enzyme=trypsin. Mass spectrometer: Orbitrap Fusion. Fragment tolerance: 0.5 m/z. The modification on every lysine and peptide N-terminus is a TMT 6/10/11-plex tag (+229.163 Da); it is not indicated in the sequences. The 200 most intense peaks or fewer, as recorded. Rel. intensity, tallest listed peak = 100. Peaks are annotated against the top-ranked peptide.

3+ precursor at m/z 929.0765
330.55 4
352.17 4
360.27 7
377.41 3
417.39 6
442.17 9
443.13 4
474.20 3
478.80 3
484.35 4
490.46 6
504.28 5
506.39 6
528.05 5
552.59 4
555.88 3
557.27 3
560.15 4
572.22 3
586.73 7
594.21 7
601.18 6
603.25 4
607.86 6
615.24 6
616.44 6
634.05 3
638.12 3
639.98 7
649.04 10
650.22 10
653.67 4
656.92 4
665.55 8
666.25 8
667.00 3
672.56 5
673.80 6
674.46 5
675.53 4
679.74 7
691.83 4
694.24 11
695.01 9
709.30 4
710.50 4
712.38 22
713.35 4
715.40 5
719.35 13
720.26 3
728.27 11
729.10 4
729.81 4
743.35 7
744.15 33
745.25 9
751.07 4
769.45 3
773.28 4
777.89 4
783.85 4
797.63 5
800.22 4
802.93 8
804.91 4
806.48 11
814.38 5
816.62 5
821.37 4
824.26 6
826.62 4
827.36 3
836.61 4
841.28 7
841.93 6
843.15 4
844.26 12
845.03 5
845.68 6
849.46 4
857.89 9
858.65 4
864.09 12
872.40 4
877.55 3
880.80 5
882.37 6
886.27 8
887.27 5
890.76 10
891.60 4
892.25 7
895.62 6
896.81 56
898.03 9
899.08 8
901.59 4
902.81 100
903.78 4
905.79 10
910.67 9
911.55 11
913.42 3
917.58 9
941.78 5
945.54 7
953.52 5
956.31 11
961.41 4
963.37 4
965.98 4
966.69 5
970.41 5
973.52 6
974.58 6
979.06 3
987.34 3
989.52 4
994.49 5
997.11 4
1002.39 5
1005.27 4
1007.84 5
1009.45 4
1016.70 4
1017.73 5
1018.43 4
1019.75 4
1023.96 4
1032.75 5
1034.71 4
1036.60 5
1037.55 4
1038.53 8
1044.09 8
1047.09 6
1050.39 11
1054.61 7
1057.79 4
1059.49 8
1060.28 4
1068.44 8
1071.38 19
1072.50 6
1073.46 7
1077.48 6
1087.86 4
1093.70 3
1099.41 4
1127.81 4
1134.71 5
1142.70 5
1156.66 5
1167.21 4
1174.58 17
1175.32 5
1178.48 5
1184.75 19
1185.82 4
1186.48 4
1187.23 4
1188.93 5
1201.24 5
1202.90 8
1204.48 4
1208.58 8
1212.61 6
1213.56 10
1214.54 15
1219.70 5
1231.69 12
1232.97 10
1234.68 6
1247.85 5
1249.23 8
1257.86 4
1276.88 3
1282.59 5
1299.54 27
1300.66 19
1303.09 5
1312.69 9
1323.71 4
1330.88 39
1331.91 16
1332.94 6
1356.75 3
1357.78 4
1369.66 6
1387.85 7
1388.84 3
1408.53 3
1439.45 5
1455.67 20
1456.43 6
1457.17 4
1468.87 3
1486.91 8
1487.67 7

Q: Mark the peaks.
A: 360.27 is y4 | 712.38 is y7 | 956.31 is y9 | 1071.38 is y10 | 1299.54 is y12 | 1455.67 is y14 | 728.27 is y14²⁺ | 806.48 is y16²⁺ | 864.09 is y17²⁺ | 945.54 is b7 | 1059.49 is b8 | 1174.58 is b9 | 1231.69 is b10 | 1330.88 is b11 | 744.15 is b13²⁺ | 857.89 is b15²⁺ | 1214.54 is b10-NH3 | 1312.69 is b11-H2O | 917.58 is a7 | 694.24 is y7-H2O or b12²⁺ | 1213.56 is b21²⁺ or b10-H2O | 896.81 is precursor-H3PO4³⁺ | 713.35 is y7 13C | 1072.50 is y10 13C | 1300.66 is y12 13C | 1331.91 is b11 13C

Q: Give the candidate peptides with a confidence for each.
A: VLDGDDTNDGVGVDLDDES[Phospho]QGAGGR
Certainty: near certain, 99%
Other candidates: n/a

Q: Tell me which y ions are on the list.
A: y4, y7, y9, y10, y12, y14, y16 and y17.

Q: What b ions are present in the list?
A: b7, b8, b9, b10, b11, b13 and b15.